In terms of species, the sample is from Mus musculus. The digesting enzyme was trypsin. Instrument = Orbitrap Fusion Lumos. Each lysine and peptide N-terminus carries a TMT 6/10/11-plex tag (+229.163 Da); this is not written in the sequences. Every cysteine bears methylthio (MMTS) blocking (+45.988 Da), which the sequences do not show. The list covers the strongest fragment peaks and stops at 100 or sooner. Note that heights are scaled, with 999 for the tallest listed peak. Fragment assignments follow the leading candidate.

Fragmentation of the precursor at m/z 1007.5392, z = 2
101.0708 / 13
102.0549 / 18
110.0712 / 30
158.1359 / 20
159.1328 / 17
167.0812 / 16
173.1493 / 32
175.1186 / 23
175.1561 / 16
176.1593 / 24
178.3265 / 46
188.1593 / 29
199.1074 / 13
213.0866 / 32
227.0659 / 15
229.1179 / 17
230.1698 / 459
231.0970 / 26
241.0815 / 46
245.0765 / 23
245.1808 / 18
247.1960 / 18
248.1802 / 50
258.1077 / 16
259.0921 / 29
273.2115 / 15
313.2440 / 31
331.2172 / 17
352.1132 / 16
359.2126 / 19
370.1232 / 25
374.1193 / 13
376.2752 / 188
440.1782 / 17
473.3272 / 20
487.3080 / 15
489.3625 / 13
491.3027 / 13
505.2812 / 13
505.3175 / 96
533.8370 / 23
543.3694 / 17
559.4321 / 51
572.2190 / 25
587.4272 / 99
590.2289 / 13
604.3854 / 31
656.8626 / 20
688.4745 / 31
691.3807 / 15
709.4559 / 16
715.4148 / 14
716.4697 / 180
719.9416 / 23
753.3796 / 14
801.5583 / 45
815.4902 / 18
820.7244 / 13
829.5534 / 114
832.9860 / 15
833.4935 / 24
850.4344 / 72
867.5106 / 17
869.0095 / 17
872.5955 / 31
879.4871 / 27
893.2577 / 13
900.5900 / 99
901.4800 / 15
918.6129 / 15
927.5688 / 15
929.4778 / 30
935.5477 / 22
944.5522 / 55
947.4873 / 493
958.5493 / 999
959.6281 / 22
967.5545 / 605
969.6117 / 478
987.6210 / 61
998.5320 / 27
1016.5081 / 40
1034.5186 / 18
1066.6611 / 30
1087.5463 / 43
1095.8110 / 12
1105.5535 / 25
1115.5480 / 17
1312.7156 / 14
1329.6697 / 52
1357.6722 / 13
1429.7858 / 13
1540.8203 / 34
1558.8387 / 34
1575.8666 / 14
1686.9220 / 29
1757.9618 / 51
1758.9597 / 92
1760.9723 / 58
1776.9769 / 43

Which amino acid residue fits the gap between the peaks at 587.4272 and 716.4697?
The gap equals 129.0425 and corresponds to glutamate (E), which has a residue mass of 129.0426.

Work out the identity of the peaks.
E immonium at 102.0549 | int VE at 229.1179 | intact tag at 230.1698 | y1 at 376.2752 | y2-H2O at 487.3080 | y2 at 505.3175 | b6-H3PO4^2 at 533.8370 | a1 at 559.4321 | int PPCVE at 572.2190 | b1 at 587.4272 | y3 at 604.3854 | b8-H3PO4^2 at 656.8626 | a2 at 688.4745 | b2 at 716.4697 | y4 at 753.3796 | a3 at 801.5583 | b3 at 829.5534 | y5 at 850.4344 | a4 at 872.5955 | b4 at 900.5900 | y6-H2O at 929.4778 | y6 at 947.4873 | precursor-H3PO4^2 at 958.5493 | b5-H3PO4 at 969.6117 | precursor-H2O^2 at 998.5320 | y7-H3PO4 at 1016.5081 | b6-H3PO4 at 1066.6611 | y8-H3PO4 at 1087.5463 | b8-H3PO4 at 1312.7156 | y10-H3PO4 at 1329.6697 | b10-H3PO4 at 1540.8203

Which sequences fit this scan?
KEIAS[Phospho]PPCVEK
ID confidence: 99%
Alternatives: none

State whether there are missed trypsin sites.
n = 1; after K1.

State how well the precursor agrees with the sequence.
Theoretical m/z = 1007.5397, thus error = -0.5 ppm.

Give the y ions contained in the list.
y1, y2, y3, y4, y5 and y6.

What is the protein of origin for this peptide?
Microtubule-associated protein (Map4, A0A0G2JFH2), residues 566 to 576.